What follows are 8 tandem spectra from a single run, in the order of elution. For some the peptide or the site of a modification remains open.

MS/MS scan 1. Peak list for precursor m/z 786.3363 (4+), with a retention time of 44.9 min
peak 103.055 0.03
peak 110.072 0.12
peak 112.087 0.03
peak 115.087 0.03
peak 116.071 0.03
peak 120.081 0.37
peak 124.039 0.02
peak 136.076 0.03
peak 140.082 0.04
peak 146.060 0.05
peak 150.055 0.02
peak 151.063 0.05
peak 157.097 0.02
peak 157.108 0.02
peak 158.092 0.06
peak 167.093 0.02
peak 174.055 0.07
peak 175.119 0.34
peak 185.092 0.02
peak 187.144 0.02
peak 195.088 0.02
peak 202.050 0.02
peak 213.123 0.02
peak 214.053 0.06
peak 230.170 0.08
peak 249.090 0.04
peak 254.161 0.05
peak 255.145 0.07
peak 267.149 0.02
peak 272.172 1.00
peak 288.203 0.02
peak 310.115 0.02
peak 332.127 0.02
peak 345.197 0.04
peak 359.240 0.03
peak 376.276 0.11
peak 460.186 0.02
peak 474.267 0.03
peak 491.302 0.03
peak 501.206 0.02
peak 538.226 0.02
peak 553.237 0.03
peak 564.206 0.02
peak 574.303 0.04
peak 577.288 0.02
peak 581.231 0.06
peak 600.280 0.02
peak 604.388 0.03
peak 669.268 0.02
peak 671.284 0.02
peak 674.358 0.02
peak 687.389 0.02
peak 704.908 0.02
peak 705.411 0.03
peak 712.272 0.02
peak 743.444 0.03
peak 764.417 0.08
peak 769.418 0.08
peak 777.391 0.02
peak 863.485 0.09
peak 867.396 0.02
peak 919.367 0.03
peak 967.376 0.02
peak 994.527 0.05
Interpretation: none found

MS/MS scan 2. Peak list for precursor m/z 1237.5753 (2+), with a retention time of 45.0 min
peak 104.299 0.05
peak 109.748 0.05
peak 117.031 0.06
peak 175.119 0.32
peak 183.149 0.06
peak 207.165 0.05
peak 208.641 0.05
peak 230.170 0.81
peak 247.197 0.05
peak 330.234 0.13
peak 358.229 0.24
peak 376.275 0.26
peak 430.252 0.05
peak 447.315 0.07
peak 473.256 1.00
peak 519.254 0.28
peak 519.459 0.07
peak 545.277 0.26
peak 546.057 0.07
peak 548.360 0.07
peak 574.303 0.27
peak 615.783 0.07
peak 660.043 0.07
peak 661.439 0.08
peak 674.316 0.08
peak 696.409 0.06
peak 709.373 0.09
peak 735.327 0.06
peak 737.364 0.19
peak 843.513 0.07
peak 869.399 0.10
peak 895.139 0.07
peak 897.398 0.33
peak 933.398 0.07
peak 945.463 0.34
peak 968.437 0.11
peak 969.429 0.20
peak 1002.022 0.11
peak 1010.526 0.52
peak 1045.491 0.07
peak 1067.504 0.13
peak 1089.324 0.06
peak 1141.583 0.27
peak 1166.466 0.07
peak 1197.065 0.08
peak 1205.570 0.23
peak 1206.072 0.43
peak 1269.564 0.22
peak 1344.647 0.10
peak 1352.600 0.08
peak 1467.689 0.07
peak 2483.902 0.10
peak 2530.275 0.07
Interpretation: [TMT6plex]-QDTYC[Carbamidomethyl]AVSDM[Oxidation]IPLSESQER
Match probability: 0.99
Identified fragments: 473.256 is b2 | 230.170 is intact tag | 1206.072 is parent-CH4SO++ 13C | 945.463 is y8 | 897.398 is b5 | 175.119 is y1 | 519.254 is y4 | 574.303 is b3 | 1141.583 is y10-CH4SO | 358.229 is b1 | 1205.570 is parent-CH4SO++ | 1269.564 is b9 | 737.364 is b4 | 1067.504 is b7 | 330.234 is a1 | 968.437 is b6 | 869.399 is y15++ | 709.373 is a4 | 1352.600 is b10-CH4SO | 735.327 is y6

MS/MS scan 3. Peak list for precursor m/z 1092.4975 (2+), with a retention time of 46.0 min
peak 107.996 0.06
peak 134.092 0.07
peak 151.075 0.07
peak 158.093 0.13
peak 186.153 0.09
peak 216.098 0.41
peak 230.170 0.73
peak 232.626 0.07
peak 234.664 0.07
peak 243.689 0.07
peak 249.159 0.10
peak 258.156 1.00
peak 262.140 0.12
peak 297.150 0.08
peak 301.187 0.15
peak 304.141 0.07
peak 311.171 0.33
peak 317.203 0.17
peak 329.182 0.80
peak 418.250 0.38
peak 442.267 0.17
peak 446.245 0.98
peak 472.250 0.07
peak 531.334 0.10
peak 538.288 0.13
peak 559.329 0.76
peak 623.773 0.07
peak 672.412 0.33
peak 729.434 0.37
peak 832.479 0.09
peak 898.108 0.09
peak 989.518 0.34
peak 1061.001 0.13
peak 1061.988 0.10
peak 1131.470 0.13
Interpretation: [TMT6plex]-SELLGMEPSGEC[Carbamidomethyl]EVDM[Oxidation]R
Match probability: 0.85
Identified fragments: 258.156 is y2-CH4SO | 446.245 is b2 | 559.329 is b3 | 230.170 is intact tag | 418.250 is a2 | 729.434 is b5 | 989.518 is b7 | 672.412 is b4 | 317.203 is b1 | 158.093 is y1-NH3 | 1131.470 is y10-CH4SO | 531.334 is a3 | 472.250 is y4-CH4SO | 304.141 is y2-H2O

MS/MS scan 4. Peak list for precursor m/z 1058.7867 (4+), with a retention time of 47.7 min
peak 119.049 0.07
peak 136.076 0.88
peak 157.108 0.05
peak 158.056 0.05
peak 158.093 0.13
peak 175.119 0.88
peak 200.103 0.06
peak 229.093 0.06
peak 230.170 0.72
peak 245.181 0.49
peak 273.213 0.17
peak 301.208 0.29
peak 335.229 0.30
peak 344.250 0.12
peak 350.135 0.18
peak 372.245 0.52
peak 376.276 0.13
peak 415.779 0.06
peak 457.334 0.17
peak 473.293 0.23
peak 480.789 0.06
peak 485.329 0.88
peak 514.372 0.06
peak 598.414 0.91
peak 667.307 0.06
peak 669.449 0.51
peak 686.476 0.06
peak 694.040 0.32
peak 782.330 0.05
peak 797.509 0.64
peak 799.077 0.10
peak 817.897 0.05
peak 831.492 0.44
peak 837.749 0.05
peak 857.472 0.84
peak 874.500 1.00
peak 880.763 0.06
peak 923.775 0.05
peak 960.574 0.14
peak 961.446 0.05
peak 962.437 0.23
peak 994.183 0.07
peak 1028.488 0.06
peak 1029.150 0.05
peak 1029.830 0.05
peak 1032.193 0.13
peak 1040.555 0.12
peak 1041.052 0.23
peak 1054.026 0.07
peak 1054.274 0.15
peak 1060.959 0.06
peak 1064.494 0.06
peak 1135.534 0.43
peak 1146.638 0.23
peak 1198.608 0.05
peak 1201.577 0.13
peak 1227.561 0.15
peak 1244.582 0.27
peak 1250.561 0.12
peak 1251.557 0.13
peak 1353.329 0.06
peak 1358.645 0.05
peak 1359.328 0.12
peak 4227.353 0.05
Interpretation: none found

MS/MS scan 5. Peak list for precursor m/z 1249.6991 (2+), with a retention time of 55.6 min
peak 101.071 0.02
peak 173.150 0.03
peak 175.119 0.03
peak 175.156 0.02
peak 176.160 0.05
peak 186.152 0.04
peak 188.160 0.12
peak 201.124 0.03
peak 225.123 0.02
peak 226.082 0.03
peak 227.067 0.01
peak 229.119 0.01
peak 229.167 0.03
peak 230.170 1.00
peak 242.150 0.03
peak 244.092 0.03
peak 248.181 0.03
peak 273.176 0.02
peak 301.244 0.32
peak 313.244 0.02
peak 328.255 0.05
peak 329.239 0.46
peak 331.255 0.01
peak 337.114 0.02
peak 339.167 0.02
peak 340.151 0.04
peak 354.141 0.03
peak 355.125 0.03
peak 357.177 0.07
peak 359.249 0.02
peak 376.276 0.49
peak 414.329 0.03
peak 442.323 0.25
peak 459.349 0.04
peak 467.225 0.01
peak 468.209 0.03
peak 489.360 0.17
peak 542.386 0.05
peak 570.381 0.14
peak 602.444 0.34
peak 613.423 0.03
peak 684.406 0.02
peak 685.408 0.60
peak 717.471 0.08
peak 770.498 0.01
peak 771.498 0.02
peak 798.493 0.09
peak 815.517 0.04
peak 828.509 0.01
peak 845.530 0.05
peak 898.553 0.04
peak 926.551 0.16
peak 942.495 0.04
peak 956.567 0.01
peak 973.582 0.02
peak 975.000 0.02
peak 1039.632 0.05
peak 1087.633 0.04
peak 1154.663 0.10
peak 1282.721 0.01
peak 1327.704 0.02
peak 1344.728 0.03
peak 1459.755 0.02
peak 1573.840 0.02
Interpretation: [TMT6plex]-VLQDLQLDQENQQDLLK[TMT6plex]
Match probability: 0.99
Identified fragments: 230.170 is intact tag | 685.408 is b4 | 376.276 is y1 | 329.239 is b1 | 602.444 is y3 | 301.244 is a1 | 442.323 is b2 | 489.360 is y2 | 926.551 is b6 | 570.381 is b3 | 1154.663 is b8 | 798.493 is b5 | 717.471 is y4 | 357.177 is internal-LQD | 1039.632 is b7 | 542.386 is a3 | 845.530 is y5 | 898.553 is a6 | 1087.633 is y7 | 414.329 is a2 | 244.092 is internal-QD | 242.150 is internal-LQ | 1344.728 is y9 | 201.124 is internal-DL-CO | 1327.704 is y9-NH3 | 359.249 is y1-NH3 | 101.071 is imm. Q | 1459.755 is y10 | 973.582 is y6 | 770.498 is a5 | 956.567 is y6-NH3 | 1282.721 is b9 | 828.509 is y5-NH3 | 229.119 is internal-DL

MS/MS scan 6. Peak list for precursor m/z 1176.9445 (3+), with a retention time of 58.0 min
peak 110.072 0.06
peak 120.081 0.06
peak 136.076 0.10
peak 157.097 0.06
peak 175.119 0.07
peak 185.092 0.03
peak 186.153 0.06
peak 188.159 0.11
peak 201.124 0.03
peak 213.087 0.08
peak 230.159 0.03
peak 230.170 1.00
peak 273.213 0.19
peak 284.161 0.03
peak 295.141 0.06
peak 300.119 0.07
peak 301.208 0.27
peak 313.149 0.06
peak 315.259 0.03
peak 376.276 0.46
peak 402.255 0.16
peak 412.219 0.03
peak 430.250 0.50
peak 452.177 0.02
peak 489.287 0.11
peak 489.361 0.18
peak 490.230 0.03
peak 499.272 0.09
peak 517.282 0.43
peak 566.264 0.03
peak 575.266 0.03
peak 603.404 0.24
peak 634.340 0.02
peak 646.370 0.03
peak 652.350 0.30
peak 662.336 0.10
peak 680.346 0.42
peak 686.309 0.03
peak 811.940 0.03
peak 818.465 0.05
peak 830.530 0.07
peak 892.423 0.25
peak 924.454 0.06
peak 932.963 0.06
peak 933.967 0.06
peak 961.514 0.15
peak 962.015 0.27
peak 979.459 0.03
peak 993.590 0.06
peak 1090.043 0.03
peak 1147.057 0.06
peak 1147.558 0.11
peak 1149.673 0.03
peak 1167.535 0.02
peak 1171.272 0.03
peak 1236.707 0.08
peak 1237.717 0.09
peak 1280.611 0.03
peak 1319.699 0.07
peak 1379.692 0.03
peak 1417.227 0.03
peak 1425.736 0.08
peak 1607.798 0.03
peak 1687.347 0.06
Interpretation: [TMT6plex]-AESYPDSSTLVIDVAERDDSGVYNINLK[TMT6plex]
Match probability: 0.99
Identified fragments: 230.170 is intact tag | 430.250 is b2 | 376.276 is y1 | 517.282 is b3 | 680.346 is b4 | 652.350 is a4 | 301.208 is b1 | 962.015 is y15++ 13C | 892.423 is b6 | 603.404 is y3 | 273.213 is a1 | 489.361 is y2 | 402.255 is a2 | 961.514 is y15++ | 489.287 is a3 | 1147.558 is b19++ 13C | 662.336 is b4-H2O | 136.076 is imm. Y | 1237.717 is y9 13C | 499.272 is b3-H2O | 213.087 is internal-PD | 1236.707 is y9 | 830.530 is y5 | 300.119 is internal-PDS | 157.097 is internal-GV | 993.590 is y6 | 1147.057 is b19++ | 1607.798 is b13 | 1171.272 is parent-NH3+++ | 811.940 is y12++ | 1379.692 is b11 | 979.459 is b7 | 1280.611 is b10 | 1149.673 is y8 | 185.092 is internal-PD-CO | 1167.535 is b9

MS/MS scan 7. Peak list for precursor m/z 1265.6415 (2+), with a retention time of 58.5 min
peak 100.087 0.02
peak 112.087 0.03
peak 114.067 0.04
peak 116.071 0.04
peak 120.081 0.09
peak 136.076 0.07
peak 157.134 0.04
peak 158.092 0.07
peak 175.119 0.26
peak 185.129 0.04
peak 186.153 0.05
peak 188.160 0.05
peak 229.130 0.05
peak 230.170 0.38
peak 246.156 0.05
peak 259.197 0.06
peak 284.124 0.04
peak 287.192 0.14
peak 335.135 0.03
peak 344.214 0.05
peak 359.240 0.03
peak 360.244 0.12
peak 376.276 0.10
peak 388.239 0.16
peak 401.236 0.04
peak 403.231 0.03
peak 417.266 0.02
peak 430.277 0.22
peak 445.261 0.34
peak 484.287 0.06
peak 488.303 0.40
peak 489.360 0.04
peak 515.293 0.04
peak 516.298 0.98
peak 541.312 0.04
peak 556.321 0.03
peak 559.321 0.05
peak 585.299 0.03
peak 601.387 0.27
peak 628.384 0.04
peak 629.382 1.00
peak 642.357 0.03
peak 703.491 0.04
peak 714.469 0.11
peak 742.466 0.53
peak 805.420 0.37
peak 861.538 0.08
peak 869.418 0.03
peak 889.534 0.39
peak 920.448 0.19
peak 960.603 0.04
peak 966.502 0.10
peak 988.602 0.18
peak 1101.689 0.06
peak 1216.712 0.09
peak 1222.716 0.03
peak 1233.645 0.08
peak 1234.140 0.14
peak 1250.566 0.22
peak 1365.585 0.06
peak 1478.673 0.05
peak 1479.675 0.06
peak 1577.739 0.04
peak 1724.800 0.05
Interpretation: [TMT6plex]-GTGALIFVIDSQDDYM[Oxidation]EALAR
Match probability: 0.99
Identified fragments: 629.382 is b5 | 516.298 is b4 | 742.466 is b6 | 488.303 is a4 | 889.534 is b7 | 230.170 is intact tag | 805.420 is y7-CH4SO | 445.261 is b3 | 601.387 is a5 | 175.119 is y1 | 1250.566 is y11-CH4SO | 430.277 is y4 | 920.448 is y8-CH4SO | 988.602 is b8 | 388.239 is b2 | 1234.140 is parent-CH4SO++ 13C | 287.192 is b1 | 360.244 is a2 | 714.469 is a6 | 1216.712 is b10 | 120.081 is imm. F | 1233.645 is parent-CH4SO++ | 861.538 is a7 | 158.092 is y1-NH3 | 136.076 is imm. Y | 1365.585 is y12-CH4SO | 259.197 is a1 | 1479.675 is y13-CH4SO 13C | 1101.689 is b9 | 246.156 is y2 | 1478.673 is y13-CH4SO | 229.130 is y2-NH3 | 559.321 is y5 | 185.129 is internal-AL | 1577.739 is y14-CH4SO | 541.312 is y5-H2O | 960.603 is a8 | 157.134 is internal-AL-CO | 112.087 is imm. R-NH3 | 869.418 is y7 | 642.357 is y6-CH4SO | 359.240 is y3 | 417.266 is a3

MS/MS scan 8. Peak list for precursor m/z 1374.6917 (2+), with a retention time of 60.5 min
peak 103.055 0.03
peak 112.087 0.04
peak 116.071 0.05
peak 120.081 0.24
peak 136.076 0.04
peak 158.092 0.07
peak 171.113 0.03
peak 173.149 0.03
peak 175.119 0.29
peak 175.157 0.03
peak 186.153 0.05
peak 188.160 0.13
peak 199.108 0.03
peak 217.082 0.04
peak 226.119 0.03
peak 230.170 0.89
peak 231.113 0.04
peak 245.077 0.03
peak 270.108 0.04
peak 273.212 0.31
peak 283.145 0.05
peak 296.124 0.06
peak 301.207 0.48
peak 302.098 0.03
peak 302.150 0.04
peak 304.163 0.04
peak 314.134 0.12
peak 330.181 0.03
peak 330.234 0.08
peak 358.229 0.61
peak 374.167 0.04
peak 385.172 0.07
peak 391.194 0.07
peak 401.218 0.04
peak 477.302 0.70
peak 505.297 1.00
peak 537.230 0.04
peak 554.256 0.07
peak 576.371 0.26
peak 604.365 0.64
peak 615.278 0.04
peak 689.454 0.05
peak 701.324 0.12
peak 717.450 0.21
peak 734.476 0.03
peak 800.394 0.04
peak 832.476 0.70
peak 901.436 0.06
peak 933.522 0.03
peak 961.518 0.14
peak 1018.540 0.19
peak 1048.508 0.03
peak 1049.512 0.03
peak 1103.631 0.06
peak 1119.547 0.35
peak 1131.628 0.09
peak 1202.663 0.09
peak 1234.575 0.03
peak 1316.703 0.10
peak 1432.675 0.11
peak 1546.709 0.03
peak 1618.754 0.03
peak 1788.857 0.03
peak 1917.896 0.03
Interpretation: [TMT6plex]-AGFVLDEGLANPTDAFTVFYSER
Match probability: 0.99
Identified fragments: 505.297 is b3 | 230.170 is intact tag | 832.476 is b6 | 477.302 is a3 | 604.365 is b4 | 358.229 is b2 | 301.207 is b1 | 1119.547 is y9 | 273.212 is a1 | 175.119 is y1 | 576.371 is a4 | 120.081 is imm. F | 717.450 is b5 | 1018.540 is b8 | 961.518 is b7 | 701.324 is y5 | 314.134 is internal-PTD | 1432.675 is y12 | 1316.703 is b11 | 1202.663 is b10 | 1131.628 is b9 | 330.234 is a2 | 158.092 is y1-NH3 | 554.256 is y4 | 391.194 is y3 | 385.172 is internal-PTDA | 1103.631 is a9 | 296.124 is internal-PTD-H2O | 901.436 is y7 | 689.454 is a5 | 136.076 is imm. Y | 217.082 is internal-TD | 800.394 is y6 | 537.230 is y4-NH3 | 304.163 is y2 | 374.167 is y3-NH3 | 112.087 is imm. R-NH3 | 1546.709 is y13 | 245.077 is internal-DE | 1049.512 is y8 13C | 302.098 is internal-DEG | 1048.508 is y8 | 1234.575 is y10 | 199.108 is internal-PT | 171.113 is internal-GL | 933.522 is a7

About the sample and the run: Organism: Mus musculus. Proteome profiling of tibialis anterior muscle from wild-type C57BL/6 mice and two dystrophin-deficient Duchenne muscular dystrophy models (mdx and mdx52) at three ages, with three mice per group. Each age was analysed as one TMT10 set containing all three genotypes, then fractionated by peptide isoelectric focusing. Protease used: trypsin. The instrument in this experiment was Q Exactive; ions were fragmented by HCD.